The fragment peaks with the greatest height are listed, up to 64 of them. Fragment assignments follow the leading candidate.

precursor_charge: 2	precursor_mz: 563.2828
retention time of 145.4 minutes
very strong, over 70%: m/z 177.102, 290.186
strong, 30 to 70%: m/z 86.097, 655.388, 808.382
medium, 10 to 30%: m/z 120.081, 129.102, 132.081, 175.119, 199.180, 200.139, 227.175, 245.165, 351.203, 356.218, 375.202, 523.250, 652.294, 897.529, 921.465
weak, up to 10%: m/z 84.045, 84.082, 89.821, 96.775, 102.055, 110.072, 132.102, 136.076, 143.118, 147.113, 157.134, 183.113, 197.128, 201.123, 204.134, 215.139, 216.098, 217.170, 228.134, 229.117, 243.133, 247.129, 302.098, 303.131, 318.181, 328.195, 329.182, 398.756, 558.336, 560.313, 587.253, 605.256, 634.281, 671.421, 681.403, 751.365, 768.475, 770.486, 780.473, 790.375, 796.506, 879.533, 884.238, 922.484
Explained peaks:
177.102 → a1
290.186 → a2
86.097 → immonium L/I
808.382 → y8
120.081 → immonium F
351.203 → y3
129.102 → y1-H2O
652.294 → y6
523.250 → y5
921.465 → y9
375.202 → b3
318.181 → b2
201.123 → int(VE-CO)
84.082 → immonium K-NH3
204.134 → y2
147.113 → y1
751.365 → y7
84.045 → immonium E-H2O
102.055 → immonium E
634.281 → y6-H2O
302.098 → int(EGD)
790.375 → y8-H2O
229.117 → int(VE)
Match: [+57.0215]-FLGVEGDFGK
How sure: 85%
Mods: carbamidomethylation on the N-terminus | Chemical formula: C52H76N12O16 | Measured neutral mass: 1124.551 Da | Residues whose order the peaks leave open: G6-D7

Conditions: Protease: trypsin. MS2 spectra: HCD, acquired on Q Exactive.